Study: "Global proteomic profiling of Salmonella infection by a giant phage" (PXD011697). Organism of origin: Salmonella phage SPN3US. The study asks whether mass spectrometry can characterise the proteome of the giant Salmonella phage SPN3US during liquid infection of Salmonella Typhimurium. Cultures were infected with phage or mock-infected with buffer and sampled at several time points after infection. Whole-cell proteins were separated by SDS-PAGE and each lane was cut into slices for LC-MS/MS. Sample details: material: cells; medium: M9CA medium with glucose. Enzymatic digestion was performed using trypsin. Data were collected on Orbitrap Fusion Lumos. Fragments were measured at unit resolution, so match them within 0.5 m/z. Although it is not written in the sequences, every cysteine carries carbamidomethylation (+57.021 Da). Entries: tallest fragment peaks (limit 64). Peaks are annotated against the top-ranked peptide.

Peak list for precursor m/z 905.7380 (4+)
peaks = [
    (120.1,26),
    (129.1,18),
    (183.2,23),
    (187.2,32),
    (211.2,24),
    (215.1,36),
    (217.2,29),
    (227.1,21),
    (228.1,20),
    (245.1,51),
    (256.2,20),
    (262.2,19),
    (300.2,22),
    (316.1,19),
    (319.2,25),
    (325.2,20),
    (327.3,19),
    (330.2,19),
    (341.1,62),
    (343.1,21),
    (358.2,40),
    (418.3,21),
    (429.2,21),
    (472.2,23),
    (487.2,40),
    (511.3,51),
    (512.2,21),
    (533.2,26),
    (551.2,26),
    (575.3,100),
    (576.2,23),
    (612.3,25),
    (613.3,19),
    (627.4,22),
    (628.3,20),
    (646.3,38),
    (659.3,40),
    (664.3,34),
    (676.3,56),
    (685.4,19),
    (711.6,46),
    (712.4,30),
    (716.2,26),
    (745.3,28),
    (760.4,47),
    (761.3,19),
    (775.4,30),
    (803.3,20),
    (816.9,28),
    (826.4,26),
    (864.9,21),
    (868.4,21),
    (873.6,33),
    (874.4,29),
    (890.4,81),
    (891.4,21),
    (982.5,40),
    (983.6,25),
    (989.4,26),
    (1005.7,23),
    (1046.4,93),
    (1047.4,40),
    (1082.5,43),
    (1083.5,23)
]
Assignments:
ion	m/z
y5	575.3
y6	676.3
y7	775.4
y8	890.4
y9	989.4
y10	1046.4
b2	215.1
b10	1082.5
b14(2+)	760.4
b15(2+)	816.9
b16(2+)	873.6
y1-H2O	129.1
a2	187.2
a3	300.2
F immonium	120.1
y5+i	576.2
y8+i	891.4
y10+i	1047.4
b10+i	1083.5
Possible peptides:
* ITLQN(+0.98)GKLNVPENPIIPFIEGDGIGVDVTPAM(+15.99)LK	0.55
* ITLQNGKLN(+0.98)VPENPIIPFIEGDGIGVDVTPAM(+15.99)LK	0.25
* ITLQ(+0.98)NGKLNVPENPIIPFIEGDGIGVDVTPAM(+15.99)LK	0.05
Same sequence; the site is what is uncertain.